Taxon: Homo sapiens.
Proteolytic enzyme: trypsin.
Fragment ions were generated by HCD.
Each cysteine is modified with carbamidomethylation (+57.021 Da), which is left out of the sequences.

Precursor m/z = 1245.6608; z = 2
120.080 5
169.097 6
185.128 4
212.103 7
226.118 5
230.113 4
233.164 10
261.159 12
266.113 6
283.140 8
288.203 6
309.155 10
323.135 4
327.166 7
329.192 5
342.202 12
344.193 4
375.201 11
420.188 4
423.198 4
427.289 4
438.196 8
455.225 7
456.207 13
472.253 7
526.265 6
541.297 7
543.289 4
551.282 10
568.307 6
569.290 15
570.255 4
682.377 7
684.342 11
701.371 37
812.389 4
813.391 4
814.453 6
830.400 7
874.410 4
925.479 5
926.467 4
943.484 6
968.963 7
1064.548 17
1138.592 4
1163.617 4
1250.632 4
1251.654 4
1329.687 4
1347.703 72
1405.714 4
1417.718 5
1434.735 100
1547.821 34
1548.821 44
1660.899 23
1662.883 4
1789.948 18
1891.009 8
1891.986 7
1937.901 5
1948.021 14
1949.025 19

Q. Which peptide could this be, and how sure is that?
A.
#1 FLNPAGTQ[+0.9840]LISPSVSYLPFGAGPR, 0.90

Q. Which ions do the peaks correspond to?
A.
- 120.08: immonium F
- 169.10: internal PA
- 212.10: internal NP
- 226.12: internal PAG
- 230.11: internal AGT
- 233.16: a(2)
- 261.16: b(2)
- 283.14: internal NPA
- 327.17: internal PAGT
- 329.19: y(3)
- 375.20: b(3)
- 455.23: b(4)-NH3
- 456.21: internal PAGTQ[+0.9840]
- 472.25: b(4)
- 526.27: b(5)-NH3
- 543.29: b(5)
- 569.29: internal PAGTQ[+0.9840]L
- 812.39: b(8)-H2O
- 814.45: y(8)
- 830.40: b(8)
- 925.48: b(9)-H2O
- 926.47: b(9)-NH3
- 943.48: b(9)
- 1064.55: y(10)
- 1163.62: y(11)
- 1329.69: y(13)-H2O
- 1347.70: y(13)
- 1417.72: y(14)-NH3
- 1434.74: y(14)
- 1547.82: y(15)
- 1548.82: y(15) 13C
- 1660.90: y(16)
- 1789.95: b(17)
- 1948.02: y(19)
- 1949.03: y(19) 13C